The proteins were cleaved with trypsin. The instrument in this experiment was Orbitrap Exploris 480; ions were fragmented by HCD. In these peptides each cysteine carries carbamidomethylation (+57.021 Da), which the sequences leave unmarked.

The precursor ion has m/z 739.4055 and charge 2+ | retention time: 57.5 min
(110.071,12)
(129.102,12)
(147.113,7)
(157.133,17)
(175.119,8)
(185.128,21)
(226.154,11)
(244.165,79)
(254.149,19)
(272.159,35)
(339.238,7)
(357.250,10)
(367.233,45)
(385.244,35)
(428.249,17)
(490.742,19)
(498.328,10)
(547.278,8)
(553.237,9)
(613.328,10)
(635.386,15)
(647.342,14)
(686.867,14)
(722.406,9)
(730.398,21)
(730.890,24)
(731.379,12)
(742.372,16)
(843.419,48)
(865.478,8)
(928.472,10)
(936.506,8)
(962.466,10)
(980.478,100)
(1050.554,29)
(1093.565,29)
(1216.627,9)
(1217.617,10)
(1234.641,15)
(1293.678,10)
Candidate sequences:
1) ALSLIHTEANPSPK [99%]
Share of listed intensity explained: 90%
Bonds covered: 11 of 13
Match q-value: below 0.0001
Neutral mass: 1476.796 Da
Order not shown by the fragments: A1-L2, P11-S12
Fragment annotation: 110.071 = imm H, 129.102 = y1-H2O, 147.113 = y1, 157.133 = a2, 185.128 = b2, 226.154 = y2-H2O, 244.165 = y2, 254.149 = b3-H2O, 272.159 = b3, 357.250 = a4, 367.233 = b4-H2O, 385.244 = b4, 428.249 = y4, 490.742 = y9++, 498.328 = b5, 613.328 = y6, 635.386 = b6, 647.342 = y12++, 730.398 = p-H2O++, 730.890 = p-NH3++, 742.372 = y7, 843.419 = y8, 865.478 = b8, 936.506 = b9, 962.466 = y9-H2O, 980.478 = y9, 1050.554 = b10, 1093.565 = y10, 1216.627 = b12-H2O, 1217.617 = b12-NH3, 1234.641 = b12, 1293.678 = y12